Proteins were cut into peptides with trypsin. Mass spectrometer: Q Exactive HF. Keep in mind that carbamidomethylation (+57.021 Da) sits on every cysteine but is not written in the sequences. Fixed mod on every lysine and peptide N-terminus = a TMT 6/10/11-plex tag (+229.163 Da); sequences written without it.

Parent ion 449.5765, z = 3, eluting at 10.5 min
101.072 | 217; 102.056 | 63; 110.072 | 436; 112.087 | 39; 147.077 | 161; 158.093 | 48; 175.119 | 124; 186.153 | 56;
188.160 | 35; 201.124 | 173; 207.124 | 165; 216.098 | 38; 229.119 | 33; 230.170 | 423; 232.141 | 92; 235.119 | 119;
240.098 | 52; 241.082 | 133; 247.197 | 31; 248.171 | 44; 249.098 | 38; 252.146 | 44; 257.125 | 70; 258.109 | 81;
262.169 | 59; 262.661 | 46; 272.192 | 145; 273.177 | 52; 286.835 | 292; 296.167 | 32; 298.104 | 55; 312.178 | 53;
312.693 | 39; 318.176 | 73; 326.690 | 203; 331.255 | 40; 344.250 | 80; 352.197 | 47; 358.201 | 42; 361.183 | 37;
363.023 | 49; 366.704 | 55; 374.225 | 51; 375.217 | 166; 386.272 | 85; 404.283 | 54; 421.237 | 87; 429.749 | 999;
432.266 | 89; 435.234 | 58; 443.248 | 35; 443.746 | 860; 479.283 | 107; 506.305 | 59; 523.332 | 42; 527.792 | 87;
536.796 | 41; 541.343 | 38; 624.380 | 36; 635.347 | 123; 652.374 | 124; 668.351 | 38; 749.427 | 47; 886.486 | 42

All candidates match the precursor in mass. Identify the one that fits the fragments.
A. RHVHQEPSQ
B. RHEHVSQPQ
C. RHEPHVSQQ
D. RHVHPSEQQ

It is C, RHEPHVSQQ.

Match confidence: firm
Peak identities:
* 101.072 = imm. Q
* 102.056 = imm. E
* 110.072 = imm. H
* 112.087 = imm. R-17
* 147.077 = y1
* 230.170 = cleaved tag
* 257.125 = y2-18
* 258.109 = y2-17
* 262.169 = b2(2+)
* 318.176 = b3-17(2+)
* 326.690 = b3(2+)
* 366.704 = b4-17(2+)
* 375.217 = b4(2+)
* 386.272 = b1
* 435.234 = b5-17(2+)
* 443.746 = b5(2+)
* 506.305 = b2-17
* 523.332 = b2
* 527.792 = b7-18(2+)
* 536.796 = b7(2+)
* 624.380 = a3
* 635.347 = b3-17
* 652.374 = b3
* 749.427 = b4
* 886.486 = b5